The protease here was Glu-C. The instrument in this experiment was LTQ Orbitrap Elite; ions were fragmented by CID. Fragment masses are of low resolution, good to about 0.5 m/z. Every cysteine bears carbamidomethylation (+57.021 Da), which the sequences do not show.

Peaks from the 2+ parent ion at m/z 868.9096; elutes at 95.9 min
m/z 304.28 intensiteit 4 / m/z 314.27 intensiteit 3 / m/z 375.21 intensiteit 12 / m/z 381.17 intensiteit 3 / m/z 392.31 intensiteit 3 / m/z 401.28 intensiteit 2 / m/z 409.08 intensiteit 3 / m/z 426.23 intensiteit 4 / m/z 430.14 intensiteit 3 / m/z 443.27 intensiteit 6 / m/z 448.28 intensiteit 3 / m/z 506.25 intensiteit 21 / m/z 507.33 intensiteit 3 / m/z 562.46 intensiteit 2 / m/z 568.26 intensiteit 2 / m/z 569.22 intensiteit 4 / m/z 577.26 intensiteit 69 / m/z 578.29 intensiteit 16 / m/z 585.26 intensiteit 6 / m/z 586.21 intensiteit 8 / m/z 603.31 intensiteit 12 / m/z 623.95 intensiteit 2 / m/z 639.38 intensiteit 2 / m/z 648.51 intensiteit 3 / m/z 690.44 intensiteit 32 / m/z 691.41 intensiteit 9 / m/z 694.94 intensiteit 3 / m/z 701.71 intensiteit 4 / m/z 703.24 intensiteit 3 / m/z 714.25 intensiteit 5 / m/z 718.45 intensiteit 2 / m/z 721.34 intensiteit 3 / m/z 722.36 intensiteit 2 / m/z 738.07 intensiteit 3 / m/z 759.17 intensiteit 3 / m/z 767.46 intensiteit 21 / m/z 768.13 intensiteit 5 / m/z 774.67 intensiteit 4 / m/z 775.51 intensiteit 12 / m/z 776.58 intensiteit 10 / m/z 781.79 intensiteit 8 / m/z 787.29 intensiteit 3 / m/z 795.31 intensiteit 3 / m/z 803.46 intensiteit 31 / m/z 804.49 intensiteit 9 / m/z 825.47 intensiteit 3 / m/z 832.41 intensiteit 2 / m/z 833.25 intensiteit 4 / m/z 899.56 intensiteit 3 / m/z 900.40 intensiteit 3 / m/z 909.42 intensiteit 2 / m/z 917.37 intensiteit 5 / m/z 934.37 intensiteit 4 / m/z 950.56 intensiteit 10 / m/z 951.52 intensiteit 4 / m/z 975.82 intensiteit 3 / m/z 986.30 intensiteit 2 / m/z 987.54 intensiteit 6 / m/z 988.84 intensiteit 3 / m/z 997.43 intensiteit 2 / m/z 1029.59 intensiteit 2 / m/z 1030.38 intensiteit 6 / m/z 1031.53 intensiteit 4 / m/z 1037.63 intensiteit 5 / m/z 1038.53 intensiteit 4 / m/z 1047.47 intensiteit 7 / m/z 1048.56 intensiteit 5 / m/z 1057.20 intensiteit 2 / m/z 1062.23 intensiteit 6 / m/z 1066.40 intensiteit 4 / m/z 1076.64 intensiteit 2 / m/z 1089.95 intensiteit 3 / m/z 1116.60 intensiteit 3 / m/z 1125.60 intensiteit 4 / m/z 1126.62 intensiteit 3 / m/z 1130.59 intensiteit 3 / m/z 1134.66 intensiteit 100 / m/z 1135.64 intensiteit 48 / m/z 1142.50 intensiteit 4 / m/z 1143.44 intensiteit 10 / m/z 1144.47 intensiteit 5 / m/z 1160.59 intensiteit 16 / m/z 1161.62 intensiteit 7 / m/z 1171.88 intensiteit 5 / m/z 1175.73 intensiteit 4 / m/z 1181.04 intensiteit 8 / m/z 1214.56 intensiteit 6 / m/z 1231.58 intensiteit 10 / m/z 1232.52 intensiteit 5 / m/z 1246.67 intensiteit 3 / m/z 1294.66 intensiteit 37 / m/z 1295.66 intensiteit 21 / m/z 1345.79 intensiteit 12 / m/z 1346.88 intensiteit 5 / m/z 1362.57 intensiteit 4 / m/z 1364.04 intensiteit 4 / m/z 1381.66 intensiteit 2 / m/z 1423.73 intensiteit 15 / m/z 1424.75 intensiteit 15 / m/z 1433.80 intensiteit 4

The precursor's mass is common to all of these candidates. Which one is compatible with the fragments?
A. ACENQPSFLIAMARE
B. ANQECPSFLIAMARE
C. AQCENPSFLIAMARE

ANQECPSFLIAMARE (B). Tally of matched b and y ions: 20 for A, 25 for B and 20 for C.

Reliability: 99%
Fragment annotation:
mz,ion
304.28,y2
314.27,b3
375.21,y3
426.23,b4-NH3
443.27,b4
506.25,y4
507.33,y4 iso1
577.26,y5
578.29,y5 iso1
585.26,b5-H2O
586.21,b5-NH3
603.31,b5
690.44,y6
691.41,y6 iso1
767.46,y13-H2O 2+
787.29,b7
803.46,y7
804.49,y7 iso1
917.37,b8-NH3
934.37,b8
950.56,y8
951.52,y8 iso1
1030.38,b9-NH3
1031.53,b9-NH3 iso1
1037.63,y9
1038.53,y9 iso1
1047.47,b9
1048.56,b9 iso1
1116.60,y10-H2O
1134.66,y10
1135.64,y10 iso1
1142.50,b10-H2O
1160.59,b10
1161.62,b10 iso1
1214.56,b11-NH3
1231.58,b11
1232.52,b11 iso1
1294.66,y11
1295.66,y11 iso1
1362.57,b12
1423.73,y12
1424.75,y12 iso1
1433.80,b13